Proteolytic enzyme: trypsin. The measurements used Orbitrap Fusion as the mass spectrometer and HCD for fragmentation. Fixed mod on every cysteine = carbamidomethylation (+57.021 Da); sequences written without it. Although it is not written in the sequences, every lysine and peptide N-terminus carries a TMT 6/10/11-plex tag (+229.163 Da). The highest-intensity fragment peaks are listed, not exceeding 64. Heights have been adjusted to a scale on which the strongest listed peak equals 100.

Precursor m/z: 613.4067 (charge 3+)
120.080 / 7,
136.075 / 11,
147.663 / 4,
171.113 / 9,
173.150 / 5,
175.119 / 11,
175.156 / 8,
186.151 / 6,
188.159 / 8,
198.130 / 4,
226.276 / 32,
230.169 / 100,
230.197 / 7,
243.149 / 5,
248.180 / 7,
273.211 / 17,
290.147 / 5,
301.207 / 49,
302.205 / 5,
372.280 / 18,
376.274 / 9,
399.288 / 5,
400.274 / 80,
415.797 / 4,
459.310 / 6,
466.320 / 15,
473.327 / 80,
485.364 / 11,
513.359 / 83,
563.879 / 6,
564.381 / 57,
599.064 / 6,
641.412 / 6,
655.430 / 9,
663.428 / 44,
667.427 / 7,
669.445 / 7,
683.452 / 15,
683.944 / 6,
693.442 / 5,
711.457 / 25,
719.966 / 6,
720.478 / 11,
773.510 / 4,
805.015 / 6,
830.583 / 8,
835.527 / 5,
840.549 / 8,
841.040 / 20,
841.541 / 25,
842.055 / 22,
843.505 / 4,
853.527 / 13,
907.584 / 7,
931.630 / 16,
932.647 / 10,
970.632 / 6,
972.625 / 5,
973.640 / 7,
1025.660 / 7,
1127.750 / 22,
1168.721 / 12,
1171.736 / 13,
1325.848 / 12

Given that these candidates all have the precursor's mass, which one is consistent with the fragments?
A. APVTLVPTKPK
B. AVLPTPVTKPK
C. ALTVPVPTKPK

The peptide is AVLPTPVTKPK (B). Matched b and y ion counts: 12 for A, 17 for B and 12 for C.

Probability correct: 99%
Peak annotations: whole tag = 230.169, a1 = 273.211, b1 = 301.207, a2 = 372.280, y1 = 376.274, b2 = 400.274, y3(2+) = 415.797, TK internal = 459.310, y4(2+) = 466.320, y2 = 473.327, a3 = 485.364, b3 = 513.359, y6(2+) = 564.381, PVTK internal = 655.430, y8(2+) = 663.428, b9(2+) = 683.452, b5-H2O = 693.442, b5 = 711.457, y9(2+) = 719.966, y3 = 830.583, PTPVTK internal = 853.527, b7 = 907.584, y4 = 931.630, y6 = 1127.750, y8 = 1325.848